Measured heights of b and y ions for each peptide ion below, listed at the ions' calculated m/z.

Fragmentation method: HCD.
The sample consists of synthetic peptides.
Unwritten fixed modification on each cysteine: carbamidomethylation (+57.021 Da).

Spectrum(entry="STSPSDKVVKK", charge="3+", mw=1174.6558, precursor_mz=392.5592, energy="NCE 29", masses=[147.113, 189.087, 275.208, 301.223, 374.276, 402.253, 450.779, 473.345, 494.295, 544.819, 601.440, 716.466, 803.499, 900.551], heights=[27, 25, 11, 3, 8, 9, 79, 8, 100, 10, 6, 7, 20, 9], annotation=["y1", "b2", "y2", "y5²⁺", "y3", "y7²⁺", "y8²⁺", "y4", "y9²⁺", "y10²⁺", "y5", "y6", "y7", "y8"])

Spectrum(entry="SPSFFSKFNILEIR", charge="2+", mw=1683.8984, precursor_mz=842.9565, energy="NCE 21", masses=[175.119, 288.203, 417.246, 419.193, 530.330, 566.261, 633.864, 653.293, 707.398, 750.914, 757.457, 781.388, 904.525, 928.456, 1119.652, 1266.720, 1397.710], heights=[23, 100, 15, 15, 15, 62, 8, 15, 38, 100, 31, 77, 92, 15, 69, 38, 46], annotation=["y1", "y2", "y3", "b4", "y4", "b5", "y10²⁺", "b6", "y11²⁺", "y12²⁺", "y6", "b7", "y7", "b8", "y9", "y10", "b12"])

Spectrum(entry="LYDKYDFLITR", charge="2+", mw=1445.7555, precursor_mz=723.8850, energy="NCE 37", masses=[175.119, 276.167, 277.155, 389.251, 392.182, 502.335, 520.277, 528.298, 585.811, 586.305, 649.403, 667.343, 683.340, 764.430, 798.367, 927.493, 1055.588, 1058.519, 1170.615, 1171.603, 1333.679], heights=[18, 11, 8, 11, 7, 12, 2, 11, 2, 1, 70, 5, 5, 64, 2, 100, 28, 1, 43, 19, 5], annotation=["y1", "y2", "b2", "y3", "b3", "y4", "b4", "y8²⁺", "y9²⁺", "b9²⁺", "y5", "y10²⁺", "b5", "y6", "b6", "y7", "y8", "b8", "y9", "b9", "y10"])

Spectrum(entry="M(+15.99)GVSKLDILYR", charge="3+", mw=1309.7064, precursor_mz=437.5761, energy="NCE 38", masses=[175.119, 205.064, 226.137, 304.133, 338.182, 340.192, 391.165, 451.266, 460.782, 504.298, 564.350, 582.343, 679.377, 747.371, 792.461, 920.556, 1007.588], heights=[57, 9, 1, 10, 69, 1, 2, 100, 5, 4, 82, 1, 77, 2, 48, 4, 6], annotation=["y1", "b2", "y3²⁺", "b3", "y2", "y5²⁺", "b4", "y3", "y7²⁺", "y8²⁺", "y4", "y10²⁺", "y5", "b7", "y6", "y7", "y8"])

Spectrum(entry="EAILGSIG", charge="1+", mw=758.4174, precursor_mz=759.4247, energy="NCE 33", masses=[189.123, 201.087, 276.155, 314.171, 333.177, 427.255, 446.261, 484.277, 571.309, 684.393], heights=[13, 73, 6, 100, 4, 13, 13, 6, 11, 2], annotation=["y2", "b2", "y3", "b3", "y4", "b4", "y5", "b5", "b6", "b7"])

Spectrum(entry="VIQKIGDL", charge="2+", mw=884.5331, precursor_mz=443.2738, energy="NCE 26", masses=[132.102, 213.160, 247.129, 337.198, 341.218, 393.740, 417.234, 545.329, 673.388, 754.446, 786.472], heights=[26, 33, 3, 3, 5, 22, 8, 22, 100, 13, 19], annotation=["y1", "b2", "y2", "y6²⁺", "b3", "y7²⁺", "y4", "y5", "y6", "b7", "y7"])

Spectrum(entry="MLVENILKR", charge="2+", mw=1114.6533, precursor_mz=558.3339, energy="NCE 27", masses=[175.119, 245.132, 344.200, 416.298, 436.272, 492.814, 643.425, 772.468, 871.536, 984.620], heights=[20, 80, 20, 10, 90, 50, 30, 70, 100, 10], annotation=["y1", "b2", "b3", "y3", "y7²⁺", "y8²⁺", "y5", "y6", "y7", "y8"])

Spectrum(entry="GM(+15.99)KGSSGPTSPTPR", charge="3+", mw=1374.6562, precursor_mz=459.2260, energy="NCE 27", masses=[175.119, 205.064, 235.640, 272.172, 279.156, 333.159, 359.663, 373.219, 378.206, 390.181, 410.187, 453.703, 470.272, 477.213, 557.304, 564.245, 586.307, 621.266, 658.352, 755.405, 819.367, 906.399], heights=[2, 3, 27, 7, 8, 1, 6, 7, 13, 2, 6, 2, 100, 3, 48, 4, 3, 28, 26, 3, 5, 4], annotation=["y1", "b2", "y4²⁺", "y2", "y5²⁺", "b3", "b8²⁺", "y3", "y7²⁺", "b4", "b9²⁺", "b10²⁺", "y4", "b5", "y5", "b6", "y12²⁺", "b7", "y6", "y7", "b9", "b10"])

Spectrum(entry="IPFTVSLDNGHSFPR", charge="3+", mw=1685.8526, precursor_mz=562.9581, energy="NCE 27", masses=[175.119, 211.144, 272.172, 322.169, 350.680, 358.213, 407.701, 419.240, 459.260, 465.215, 506.272, 521.757, 565.273, 591.301, 614.807, 634.817, 643.331, 665.331, 700.353, 738.865, 787.392, 814.395, 873.472, 929.422, 1042.506, 1129.538], heights=[12, 26, 9, 6, 3, 9, 21, 6, 3, 6, 21, 9, 56, 6, 50, 3, 6, 100, 6, 85, 50, 9, 6, 9, 6, 12], annotation=["y1", "b2", "y2", "y5²⁺", "y6²⁺", "b3", "y7²⁺", "y3", "b4", "y8²⁺", "y4", "y9²⁺", "y10²⁺", "b11²⁺", "y11²⁺", "b12²⁺", "y5", "y12²⁺", "y6", "y13²⁺", "y14²⁺", "y7", "b8", "y8", "y9", "y10"])

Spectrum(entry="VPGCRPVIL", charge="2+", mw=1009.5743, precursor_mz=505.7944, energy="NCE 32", masses=[132.102, 197.128, 245.186, 334.171, 383.705, 440.247, 441.307, 456.260, 570.282, 597.408, 667.334, 757.439, 766.403, 814.460, 879.487, 911.513], heights=[10, 6, 9, 35, 5, 5, 1, 100, 3, 3, 28, 8, 10, 51, 4, 39], annotation=["y1", "b2", "y2", "b6²⁺", "b7²⁺", "b8²⁺", "y4", "y8²⁺", "b5", "y5", "b6", "y6", "b7", "y7", "b8", "y8"])